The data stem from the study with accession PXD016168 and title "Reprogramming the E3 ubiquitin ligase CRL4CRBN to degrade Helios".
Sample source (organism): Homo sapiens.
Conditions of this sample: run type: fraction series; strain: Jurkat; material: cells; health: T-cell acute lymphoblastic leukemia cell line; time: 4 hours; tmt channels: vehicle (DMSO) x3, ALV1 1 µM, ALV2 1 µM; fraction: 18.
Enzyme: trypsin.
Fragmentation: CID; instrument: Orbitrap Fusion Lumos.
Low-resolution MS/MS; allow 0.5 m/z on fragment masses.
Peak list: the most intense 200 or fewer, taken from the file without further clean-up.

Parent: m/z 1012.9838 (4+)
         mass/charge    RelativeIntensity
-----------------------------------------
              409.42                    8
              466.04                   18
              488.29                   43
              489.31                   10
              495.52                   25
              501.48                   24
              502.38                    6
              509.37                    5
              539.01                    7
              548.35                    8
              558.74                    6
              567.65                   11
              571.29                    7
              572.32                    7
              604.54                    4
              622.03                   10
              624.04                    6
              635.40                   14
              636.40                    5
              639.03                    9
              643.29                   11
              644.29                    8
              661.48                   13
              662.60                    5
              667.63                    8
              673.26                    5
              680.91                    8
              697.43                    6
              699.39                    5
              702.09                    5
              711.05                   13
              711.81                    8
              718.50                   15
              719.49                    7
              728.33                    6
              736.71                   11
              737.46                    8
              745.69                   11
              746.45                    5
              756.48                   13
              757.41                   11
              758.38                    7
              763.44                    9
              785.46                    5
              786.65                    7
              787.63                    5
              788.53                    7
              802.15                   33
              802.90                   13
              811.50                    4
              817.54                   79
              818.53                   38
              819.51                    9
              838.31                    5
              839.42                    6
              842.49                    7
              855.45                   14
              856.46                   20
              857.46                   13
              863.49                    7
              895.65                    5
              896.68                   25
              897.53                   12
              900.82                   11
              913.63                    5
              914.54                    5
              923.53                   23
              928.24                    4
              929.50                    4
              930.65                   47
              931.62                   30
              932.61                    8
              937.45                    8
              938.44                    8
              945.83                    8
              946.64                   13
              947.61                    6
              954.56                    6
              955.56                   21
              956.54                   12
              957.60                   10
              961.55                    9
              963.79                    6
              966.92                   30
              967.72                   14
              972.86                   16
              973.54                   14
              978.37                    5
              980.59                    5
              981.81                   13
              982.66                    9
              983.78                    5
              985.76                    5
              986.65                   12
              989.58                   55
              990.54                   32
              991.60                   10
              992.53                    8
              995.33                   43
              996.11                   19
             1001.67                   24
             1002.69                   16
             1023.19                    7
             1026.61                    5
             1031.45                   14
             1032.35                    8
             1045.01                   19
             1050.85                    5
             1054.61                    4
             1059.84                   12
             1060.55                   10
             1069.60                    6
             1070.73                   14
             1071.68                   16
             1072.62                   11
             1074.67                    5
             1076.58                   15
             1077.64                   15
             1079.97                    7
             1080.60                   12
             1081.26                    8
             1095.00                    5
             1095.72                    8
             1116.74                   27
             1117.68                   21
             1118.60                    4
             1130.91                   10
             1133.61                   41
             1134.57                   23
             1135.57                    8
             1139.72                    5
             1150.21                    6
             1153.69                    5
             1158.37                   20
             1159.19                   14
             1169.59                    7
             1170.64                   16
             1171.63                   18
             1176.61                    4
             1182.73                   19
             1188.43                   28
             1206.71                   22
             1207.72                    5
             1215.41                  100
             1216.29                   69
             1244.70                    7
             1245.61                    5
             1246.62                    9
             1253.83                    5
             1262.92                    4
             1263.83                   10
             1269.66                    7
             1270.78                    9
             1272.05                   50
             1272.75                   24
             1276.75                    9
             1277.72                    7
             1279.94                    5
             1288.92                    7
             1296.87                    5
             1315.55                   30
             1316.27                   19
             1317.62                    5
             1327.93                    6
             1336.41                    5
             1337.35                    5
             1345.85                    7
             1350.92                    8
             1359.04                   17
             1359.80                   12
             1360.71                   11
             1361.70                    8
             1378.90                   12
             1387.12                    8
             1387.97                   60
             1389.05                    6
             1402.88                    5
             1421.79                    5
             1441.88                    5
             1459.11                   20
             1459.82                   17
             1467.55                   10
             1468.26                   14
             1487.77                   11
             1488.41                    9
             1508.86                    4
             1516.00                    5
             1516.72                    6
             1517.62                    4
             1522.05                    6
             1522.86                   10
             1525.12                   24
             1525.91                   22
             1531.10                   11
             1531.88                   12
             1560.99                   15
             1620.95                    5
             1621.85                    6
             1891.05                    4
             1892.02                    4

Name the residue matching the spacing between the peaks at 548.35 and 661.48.
The peaks are 113.13 apart, matching leucine or isoleucine (L/I) with residue mass 113.08.

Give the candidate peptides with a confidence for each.
(+229.16)-SAC(+57.02)LGVLADC(+57.02)GSSINGVAVGAADNSINLGSPEQM(+15.99)PSER
Conf.: 99%

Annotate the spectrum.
{"488.29": "y4", "635.40": "y5", "763.44": "y6", "989.58": "y8", "495.52": "y8 2+", "1076.58": "y9", "1133.61": "y10", "1246.62": "y11", "1360.71": "y12", "995.33": "y19 2+", "1158.37": "y23 2+", "1215.41": "y24 2+", "1272.05": "y25 2+", "1359.04": "y27 2+", "1467.55": "y29 2+", "1525.12": "y30 2+", "548.35": "b3", "661.48": "b4", "718.50": "b5", "817.54": "b6", "930.65": "b7", "1001.67": "b8", "1116.74": "b9", "1276.75": "b10", "1620.95": "b14", "1891.05": "b17", "1059.84": "b20 2+", "1130.91": "b22 2+", "1188.43": "b23 2+", "1531.10": "b30 2+", "489.31": "y4 isotope", "636.40": "y5 isotope", "662.60": "b4 isotope", "719.49": "b5 isotope", "818.53": "b6 isotope", "931.62": "b7 isotope", "990.54": "y8 isotope", "1002.69": "b8 isotope", "1117.68": "b9 isotope", "1134.57": "y10 isotope", "1277.72": "b10 isotope", "1361.70": "y12 isotope", "1621.85": "b14 isotope", "1892.02": "b17 isotope"}

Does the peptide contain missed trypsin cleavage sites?
Missed sites: 0.

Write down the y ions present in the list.
y4, y5, y6, y8, y9, y10, y11, y12, y19, y23, y24, y25, y27, y29 and y30.